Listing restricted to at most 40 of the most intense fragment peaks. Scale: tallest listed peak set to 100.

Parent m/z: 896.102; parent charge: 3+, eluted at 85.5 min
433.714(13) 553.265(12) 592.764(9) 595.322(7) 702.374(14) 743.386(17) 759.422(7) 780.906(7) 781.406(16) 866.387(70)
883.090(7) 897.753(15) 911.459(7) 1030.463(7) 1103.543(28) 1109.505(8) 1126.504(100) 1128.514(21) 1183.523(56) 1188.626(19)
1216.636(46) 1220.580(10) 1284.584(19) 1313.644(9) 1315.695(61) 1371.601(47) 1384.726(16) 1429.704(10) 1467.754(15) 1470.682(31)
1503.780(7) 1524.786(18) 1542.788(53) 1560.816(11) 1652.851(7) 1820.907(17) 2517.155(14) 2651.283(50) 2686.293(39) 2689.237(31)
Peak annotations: y5 (553.27), b14-H2O²⁺ (743.39), b15²⁺ (780.91), y8 (866.39), b10 (1103.54), y10 (1126.50), y11 (1183.52), b11 (1216.64), y12-CH4SO (1220.58), y12 (1284.58), b12 (1315.70), y13 (1371.60), b13-H2O (1384.73), y14 (1470.68), b14 (1503.78), b15-H2O (1542.79), b15 (1560.82), b17 (1820.91), prec (2686.29)
Best hit: GLGSNERLEFIVSTGPYPSESAM[+15.9949]TK
Posterior probability: 90%
Could also be: none in contention
Mods: oxidation on M23
Theoretical neutral mass: 2685.2956 Da
Backbone bonds with an ion: 8 of 24
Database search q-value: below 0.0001

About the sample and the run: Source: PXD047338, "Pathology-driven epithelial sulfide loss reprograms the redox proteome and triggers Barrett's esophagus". Sample species: Homo sapiens. Biopsies lysed in HEN buffer with NBF-Cl; persulfidated proteins enriched (dimedone-based switch) or total proteome after methanol/chloroform precipitation; trypsin digestion, HLB desalting; nanoLC C18 gradient, timsTOF Pro 2 PASEF DDA; PEAKS Online. The enzyme used for digestion was trypsin. The instrument in this experiment was timsTOF Pro 2.